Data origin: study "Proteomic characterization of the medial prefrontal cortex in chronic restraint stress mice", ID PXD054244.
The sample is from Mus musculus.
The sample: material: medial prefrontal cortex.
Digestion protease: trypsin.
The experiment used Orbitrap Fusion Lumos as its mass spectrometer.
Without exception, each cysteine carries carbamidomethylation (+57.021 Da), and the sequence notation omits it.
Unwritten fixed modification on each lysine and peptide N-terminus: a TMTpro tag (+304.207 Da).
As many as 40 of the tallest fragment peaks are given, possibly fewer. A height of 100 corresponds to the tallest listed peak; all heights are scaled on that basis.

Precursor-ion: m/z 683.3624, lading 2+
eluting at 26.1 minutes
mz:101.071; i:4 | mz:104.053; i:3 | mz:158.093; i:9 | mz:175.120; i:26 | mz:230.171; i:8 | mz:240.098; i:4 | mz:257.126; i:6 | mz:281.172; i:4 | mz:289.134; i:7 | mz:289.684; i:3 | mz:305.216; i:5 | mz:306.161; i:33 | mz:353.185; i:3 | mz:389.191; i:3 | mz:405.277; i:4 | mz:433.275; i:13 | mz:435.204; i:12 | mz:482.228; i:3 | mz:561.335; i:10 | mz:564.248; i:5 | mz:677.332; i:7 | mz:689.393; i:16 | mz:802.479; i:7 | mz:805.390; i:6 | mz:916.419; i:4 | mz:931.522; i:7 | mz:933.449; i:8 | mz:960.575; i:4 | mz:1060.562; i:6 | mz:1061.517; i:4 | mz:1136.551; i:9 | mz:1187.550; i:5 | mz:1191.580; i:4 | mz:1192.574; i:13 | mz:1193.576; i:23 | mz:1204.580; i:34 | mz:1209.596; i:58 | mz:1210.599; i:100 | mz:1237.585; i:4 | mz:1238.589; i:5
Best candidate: QQQLEEMR
Assignment confidence: confident
Next best: none
Chemical formula: C50[13C]7H97N15[15N]2O19S
Calculated monoisotopic mass: 1364.7043 Da
Mass error: +4.4 ppm
Share of listed intensity explained: 39%
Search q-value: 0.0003
Measured neutral mass: 1364.710 Da
Stretches of unproven order: none
Annotation: 101.071 Q immonium, 104.053 M immonium, 158.093 y(1)-NH3, 175.120 y(1), 289.134 y(2)-NH3, 305.216 cleaved tag, 306.161 y(2), 405.277 a(1), 433.275 b(1), 435.204 y(3), 561.335 b(2), 564.248 y(4), 677.332 y(5), 689.393 b(3), 802.479 b(4), 805.390 y(6), 916.419 y(7)-NH3, 931.522 b(5), 933.449 y(7), 1060.562 b(6)